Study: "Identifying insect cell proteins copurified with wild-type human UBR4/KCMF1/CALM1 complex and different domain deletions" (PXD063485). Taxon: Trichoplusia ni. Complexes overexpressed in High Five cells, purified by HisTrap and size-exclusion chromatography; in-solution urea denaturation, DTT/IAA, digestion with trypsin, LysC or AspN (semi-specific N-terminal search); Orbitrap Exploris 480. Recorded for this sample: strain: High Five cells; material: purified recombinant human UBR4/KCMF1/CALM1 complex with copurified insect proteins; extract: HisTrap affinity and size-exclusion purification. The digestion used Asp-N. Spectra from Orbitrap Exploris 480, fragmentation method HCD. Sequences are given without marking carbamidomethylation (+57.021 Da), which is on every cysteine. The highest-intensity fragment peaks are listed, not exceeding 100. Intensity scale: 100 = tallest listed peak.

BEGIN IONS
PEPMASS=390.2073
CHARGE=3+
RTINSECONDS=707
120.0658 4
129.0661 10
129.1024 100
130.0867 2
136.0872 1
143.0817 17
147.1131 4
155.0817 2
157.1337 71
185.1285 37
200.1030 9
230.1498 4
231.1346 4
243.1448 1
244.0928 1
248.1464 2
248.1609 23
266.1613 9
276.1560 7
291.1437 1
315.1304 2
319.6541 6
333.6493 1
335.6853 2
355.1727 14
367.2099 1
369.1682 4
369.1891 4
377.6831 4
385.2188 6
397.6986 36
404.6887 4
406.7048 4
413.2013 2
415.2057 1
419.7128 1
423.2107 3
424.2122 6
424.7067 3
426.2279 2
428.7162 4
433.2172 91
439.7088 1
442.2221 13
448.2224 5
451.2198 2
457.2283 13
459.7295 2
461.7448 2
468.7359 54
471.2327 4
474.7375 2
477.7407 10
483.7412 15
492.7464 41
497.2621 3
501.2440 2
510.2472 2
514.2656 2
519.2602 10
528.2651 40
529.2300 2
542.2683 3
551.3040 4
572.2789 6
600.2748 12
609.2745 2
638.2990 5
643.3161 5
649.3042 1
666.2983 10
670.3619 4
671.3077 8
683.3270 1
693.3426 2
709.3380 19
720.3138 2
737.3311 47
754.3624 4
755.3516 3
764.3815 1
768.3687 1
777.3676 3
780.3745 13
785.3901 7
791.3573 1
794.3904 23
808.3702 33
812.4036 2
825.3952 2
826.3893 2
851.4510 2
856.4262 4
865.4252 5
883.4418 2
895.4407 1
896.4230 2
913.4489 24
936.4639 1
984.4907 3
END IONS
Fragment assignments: y(1) +T 120.0658; y(2) +K 248.1609; y(3) +H 385.2188; y(4) +E 514.2656; y(5) +R 670.3619; y(5)^2 335.6853; y(6) +D 785.3901; y(7) +A 856.4262; y(7)^2 428.7162; y(8) +G 913.4489; y(8)^2 457.2283; y(9) +A 984.4907; y(9)^2 492.7464; y(10)^2 +A 528.2651; b(2) +LA 185.1285; y(2)-H2O 230.1498; y(2)-NH3 231.1346; y(3)-H2O 367.2099; y(6)-NH3 768.3687; y(7)-H2O^2 419.7128; y(8)-H2O 895.4407; y(8)-NH3 896.4230; y(8)-H2O^2 448.2224; y(9)-H2O^2 483.7412; y(10)-H2O^2 519.2602; a(2) 157.1337; AAG internal 200.1030; GAD internal 244.0928; AGAD internal 315.1304; REH internal 423.2107; REHK internal 551.3040
Ranked matches:
* LAAGADREHKT	0.99
PTMs: none
Molecular formula: C48H81N17O17
Calculated mass: 1167.5996 Da
Precursor error: +0.4 ppm
Share of listed intensity explained: 35%
Backbone bonds with an ion: 10 of 10
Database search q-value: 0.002
Source protein: Ankyrin repeat domain-containing protein 17 isoform X1 (LOC113496677, A0A7E5VUF2)
Residues: 383-393
Organism: Trichoplusia ni
Peptide ends: one end was not made by the enzyme